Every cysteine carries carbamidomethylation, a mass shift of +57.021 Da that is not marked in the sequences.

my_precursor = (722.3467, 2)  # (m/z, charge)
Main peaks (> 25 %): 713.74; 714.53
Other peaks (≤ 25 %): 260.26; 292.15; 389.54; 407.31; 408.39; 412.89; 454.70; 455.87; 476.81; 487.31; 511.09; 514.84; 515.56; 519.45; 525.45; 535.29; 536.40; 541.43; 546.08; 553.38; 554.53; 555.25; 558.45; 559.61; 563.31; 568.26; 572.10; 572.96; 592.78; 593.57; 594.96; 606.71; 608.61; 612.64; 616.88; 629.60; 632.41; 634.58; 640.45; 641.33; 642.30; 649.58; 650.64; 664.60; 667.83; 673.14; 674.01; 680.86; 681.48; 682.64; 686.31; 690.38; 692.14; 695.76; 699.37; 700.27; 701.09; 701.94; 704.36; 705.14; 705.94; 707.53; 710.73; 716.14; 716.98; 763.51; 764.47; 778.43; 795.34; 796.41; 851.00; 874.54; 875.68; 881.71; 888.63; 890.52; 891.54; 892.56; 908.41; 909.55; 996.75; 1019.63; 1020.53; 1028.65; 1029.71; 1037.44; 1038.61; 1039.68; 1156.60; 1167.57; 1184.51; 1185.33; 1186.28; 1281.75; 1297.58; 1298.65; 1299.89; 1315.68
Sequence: [+42.0106]-GSDNHQNLEFLK
How sure: 99%
Mods: acetylation on the N-terminus | Share of listed intensity explained: 58% | Precursor neutral mass: 1442.679 Da
Marked peaks: y3 407.31, y3 13C 408.39, y8++ 514.84, y4 536.40, b5 553.38, y9++ 572.10, parent-H2O++ 713.74, y6 763.51, y6 13C 764.47, b7 795.34, b7 13C 796.41, y7-NH3 874.54, y7-NH3 13C 875.68, y7 891.54, y7 13C 892.56, b8 908.41, b8 13C 909.55, b9-NH3 1020.53, y8 1028.65, y8 13C 1029.71, b9 1037.44, b9 13C 1038.61, b10-NH3 1167.57, b10 1184.51, b10 13C 1185.33, b11 1297.58, b11 13C 1298.65

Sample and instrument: Gel-free/label-free proteomics of soybean root including hypocotyl; protein extraction, tryptic digestion, nanoLC-MS/MS on an LTQ Orbitrap. Conditions of this sample: organism: Glycine max. The peptides result from digestion with trypsin. The spectra were recorded on LTQ Orbitrap. Expect fragment mass errors of up to 0.5 m/z.